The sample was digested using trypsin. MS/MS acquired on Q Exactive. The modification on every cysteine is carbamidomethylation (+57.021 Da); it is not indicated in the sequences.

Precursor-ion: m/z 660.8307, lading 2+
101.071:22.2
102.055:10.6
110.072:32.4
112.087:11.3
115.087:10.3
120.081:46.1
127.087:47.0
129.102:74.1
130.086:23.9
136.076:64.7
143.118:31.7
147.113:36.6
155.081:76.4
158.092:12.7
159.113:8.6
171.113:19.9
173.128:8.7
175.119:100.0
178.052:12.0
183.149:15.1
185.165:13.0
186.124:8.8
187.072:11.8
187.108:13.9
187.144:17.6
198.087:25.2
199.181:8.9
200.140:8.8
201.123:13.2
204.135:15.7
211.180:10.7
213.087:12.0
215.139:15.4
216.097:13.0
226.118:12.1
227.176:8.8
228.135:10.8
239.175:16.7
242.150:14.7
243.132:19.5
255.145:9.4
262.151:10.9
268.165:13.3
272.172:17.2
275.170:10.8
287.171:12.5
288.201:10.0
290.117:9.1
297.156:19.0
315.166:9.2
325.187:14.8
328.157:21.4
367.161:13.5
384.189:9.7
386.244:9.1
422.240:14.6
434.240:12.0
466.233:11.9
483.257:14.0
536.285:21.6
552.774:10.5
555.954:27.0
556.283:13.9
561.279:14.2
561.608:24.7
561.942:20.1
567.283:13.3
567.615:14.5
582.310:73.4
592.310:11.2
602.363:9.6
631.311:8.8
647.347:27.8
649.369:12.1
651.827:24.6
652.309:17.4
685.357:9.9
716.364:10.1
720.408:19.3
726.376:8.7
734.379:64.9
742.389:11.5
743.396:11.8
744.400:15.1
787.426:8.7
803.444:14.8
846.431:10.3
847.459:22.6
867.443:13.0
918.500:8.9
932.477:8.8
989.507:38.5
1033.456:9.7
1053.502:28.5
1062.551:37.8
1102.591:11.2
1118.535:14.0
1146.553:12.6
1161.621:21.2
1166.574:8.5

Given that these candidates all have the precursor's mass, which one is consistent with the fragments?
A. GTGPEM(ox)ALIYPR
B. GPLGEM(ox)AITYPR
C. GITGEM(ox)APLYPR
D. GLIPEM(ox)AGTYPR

GPLGEM(ox)AITYPR, candidate B. b and y ions matched in the spectrum: 4 for A, 12 for B, 4 for C and 5 for D.

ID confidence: 0.90
Fragment matches: y1 175.119; b2 155.081; immonium Y 136.076; a2 127.087; y9-CH4SO 989.507; y9 1053.502; p-H2O++ 651.827; y4 536.285; y6 720.408; y2 272.172; y7-CH4SO 803.444; b4 325.187; b3 268.165; y7 867.443; y1-NH3 158.092; b11 1146.553; y5 649.369; immonium R-NH3 112.087; y10-CH4SO 1102.591; immonium E 102.055; y2-NH3 255.145; y10 1166.574